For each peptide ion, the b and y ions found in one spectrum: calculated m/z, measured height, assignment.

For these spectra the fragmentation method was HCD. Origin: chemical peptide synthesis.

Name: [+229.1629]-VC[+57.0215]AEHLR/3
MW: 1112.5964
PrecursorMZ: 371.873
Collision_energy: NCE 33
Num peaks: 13
175.119 83 y1
213.135 57 y3++
288.203 76 y2
329.239 82 b1
393.190 12 y6++
413.708 5 b5++
425.262 100 y3
489.269 83 b2
554.305 37 y4
560.306 52 b3
625.342 18 y5
689.349 39 b4
785.372 13 y6

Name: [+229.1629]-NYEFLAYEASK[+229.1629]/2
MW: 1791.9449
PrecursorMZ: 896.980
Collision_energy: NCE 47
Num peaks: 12
344.213 100 b1
376.276 21 y1
463.308 16 y2
507.276 38 b2
534.345 14 y3
636.319 90 b3
663.387 5 y4
783.387 38 b4
826.451 4 y5
896.472 14 b5
897.488 6 y6
967.509 6 b6

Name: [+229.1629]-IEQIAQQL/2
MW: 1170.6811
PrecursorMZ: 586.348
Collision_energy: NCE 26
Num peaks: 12
132.102 2 y1
260.160 37 y2
343.254 2 b1
388.219 7 y3
459.256 5 y4
472.297 5 b2
572.340 1 y5
600.355 46 b3
713.440 91 b4
784.477 100 b5
912.535 76 b6
1040.594 3 b7

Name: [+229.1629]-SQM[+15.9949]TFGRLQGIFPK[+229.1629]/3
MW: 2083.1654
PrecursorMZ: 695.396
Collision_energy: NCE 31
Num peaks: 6
376.276 2 y1
473.328 5 y2
620.397 2 y3
696.422 100 y10++
790.502 1 y5
806.429 1 b12++